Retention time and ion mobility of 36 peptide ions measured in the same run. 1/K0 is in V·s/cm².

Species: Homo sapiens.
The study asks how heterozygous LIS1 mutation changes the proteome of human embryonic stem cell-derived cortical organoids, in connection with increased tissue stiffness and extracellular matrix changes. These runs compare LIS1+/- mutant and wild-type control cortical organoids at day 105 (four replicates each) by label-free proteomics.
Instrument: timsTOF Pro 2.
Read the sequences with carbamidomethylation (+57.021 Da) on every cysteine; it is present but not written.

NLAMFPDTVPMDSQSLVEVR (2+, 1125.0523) RT 76.5 min; 1/K0 = 1.188
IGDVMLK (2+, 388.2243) RT 27.6 min; 1/K0 = 0.707
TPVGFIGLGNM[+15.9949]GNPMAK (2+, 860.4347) RT 56.9 min; 1/K0 = 1.047
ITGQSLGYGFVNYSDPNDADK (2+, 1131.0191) RT 55.9 min; 1/K0 = 1.189
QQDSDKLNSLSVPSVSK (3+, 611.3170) RT 37.3 min; 1/K0 = 0.861
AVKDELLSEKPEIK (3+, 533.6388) RT 33.2 min; 1/K0 = 0.851
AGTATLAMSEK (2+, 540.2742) RT 17.3 min; 1/K0 = 0.839
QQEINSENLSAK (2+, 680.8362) RT 16.9 min; 1/K0 = 0.927
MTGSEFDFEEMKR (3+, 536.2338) RT 41.9 min; 1/K0 = 0.780
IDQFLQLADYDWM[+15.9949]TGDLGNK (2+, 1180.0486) RT 79.2 min; 1/K0 = 1.204
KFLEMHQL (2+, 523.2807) RT 36.5 min; 1/K0 = 0.848
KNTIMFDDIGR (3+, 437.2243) RT 37.8 min; 1/K0 = 0.711
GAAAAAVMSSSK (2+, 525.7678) RT 12.2 min; 1/K0 = 0.830
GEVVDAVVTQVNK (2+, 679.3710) RT 40.6 min; 1/K0 = 0.941
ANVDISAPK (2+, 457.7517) RT 18.8 min; 1/K0 = 0.763
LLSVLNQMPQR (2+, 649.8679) RT 50.3 min; 1/K0 = 0.905
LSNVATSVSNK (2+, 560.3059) RT 14.0 min; 1/K0 = 0.843
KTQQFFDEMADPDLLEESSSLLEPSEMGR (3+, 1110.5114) RT 87.5 min; 1/K0 = 1.036
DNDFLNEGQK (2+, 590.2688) RT 26.9 min; 1/K0 = 0.855
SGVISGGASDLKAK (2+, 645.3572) RT 16.7 min; 1/K0 = 0.974
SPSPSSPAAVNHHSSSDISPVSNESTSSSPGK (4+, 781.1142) RT 23.4 min; 1/K0 = 0.911
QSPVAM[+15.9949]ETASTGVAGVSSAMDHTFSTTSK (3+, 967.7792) RT 52.6 min; 1/K0 = 1.107
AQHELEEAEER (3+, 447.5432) RT 9.3 min; 1/K0 = 0.736
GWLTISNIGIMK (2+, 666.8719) RT 71.8 min; 1/K0 = 0.943
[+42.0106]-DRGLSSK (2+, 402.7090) RT 7.5 min; 1/K0 = 0.728
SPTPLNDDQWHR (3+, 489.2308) RT 26.3 min; 1/K0 = 0.729
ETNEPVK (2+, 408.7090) RT 0.3 min; 1/K0 = 0.718
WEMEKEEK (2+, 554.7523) RT 10.5 min; 1/K0 = 0.856
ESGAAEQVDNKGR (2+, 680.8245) RT 3.8 min; 1/K0 = 0.923
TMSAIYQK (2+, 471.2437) RT 15.8 min; 1/K0 = 0.781
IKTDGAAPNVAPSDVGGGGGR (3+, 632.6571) RT 25.1 min; 1/K0 = 0.811
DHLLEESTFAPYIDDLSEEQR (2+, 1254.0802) RT 71.9 min; 1/K0 = 1.258
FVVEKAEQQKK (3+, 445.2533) RT 7.6 min; 1/K0 = 0.711
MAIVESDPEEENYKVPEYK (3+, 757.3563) RT 46.4 min; 1/K0 = 0.935
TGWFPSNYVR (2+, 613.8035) RT 52.0 min; 1/K0 = 0.902
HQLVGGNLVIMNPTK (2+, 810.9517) RT 47.6 min; 1/K0 = 1.029